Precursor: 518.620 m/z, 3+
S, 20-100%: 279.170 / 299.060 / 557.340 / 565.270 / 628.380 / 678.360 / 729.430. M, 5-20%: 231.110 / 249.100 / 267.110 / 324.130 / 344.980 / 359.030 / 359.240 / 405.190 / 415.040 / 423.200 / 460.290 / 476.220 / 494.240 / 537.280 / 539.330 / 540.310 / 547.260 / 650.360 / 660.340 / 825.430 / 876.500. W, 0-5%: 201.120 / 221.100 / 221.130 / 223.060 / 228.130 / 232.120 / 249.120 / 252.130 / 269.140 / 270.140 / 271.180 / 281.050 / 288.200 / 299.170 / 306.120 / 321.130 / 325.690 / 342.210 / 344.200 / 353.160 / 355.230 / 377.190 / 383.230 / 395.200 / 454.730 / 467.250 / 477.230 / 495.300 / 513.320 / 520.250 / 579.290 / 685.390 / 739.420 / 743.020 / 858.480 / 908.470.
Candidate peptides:
1. EHGVAALFTAPTAIR (confidence 0.99)
Mods: none; Chemical formula: C70H112N20O20; Bonds covered: 12 of 14; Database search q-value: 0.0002; From protein: Acyl-CoA synthetase short-chain family member 3, mitochondrial (Acss3, A0A0G2K047); Species: Rattus norvegicus; Cleavage: one end was not made by the enzyme
Peak labels:
m/z 288.20: y2
m/z 359.24: y3
m/z 460.29: y4
m/z 557.34: y5
m/z 279.17: y5++
m/z 628.38: y6
m/z 729.43: y7
m/z 876.50: y8
m/z 495.30: y9++
m/z 267.11: b2
m/z 324.13: b3
m/z 423.20: b4
m/z 494.24: b5
m/z 565.27: b6
m/z 678.36: b7
m/z 825.43: b8
m/z 271.18: y2-NH3
m/z 342.21: y3-NH3
m/z 539.33: y5-H2O
m/z 540.31: y5-NH3
m/z 858.48: y8-H2O
m/z 249.10: b2-H2O
m/z 306.12: b3-H2O
m/z 405.19: b4-H2O
m/z 476.22: b5-H2O
m/z 547.26: b6-H2O
m/z 660.34: b7-H2O
m/z 908.47: b9-H2O
m/z 454.73: b9-H2O++
m/z 537.28: a6
m/z 650.36: a7
m/z 299.17: int GVAA
m/z 383.23: int PTAI

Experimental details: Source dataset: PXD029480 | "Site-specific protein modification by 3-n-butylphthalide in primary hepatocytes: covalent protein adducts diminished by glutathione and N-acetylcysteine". Species sampled: Rattus norvegicus. Protein cleavage by trypsin. The instrument used was Q Exactive HF-X.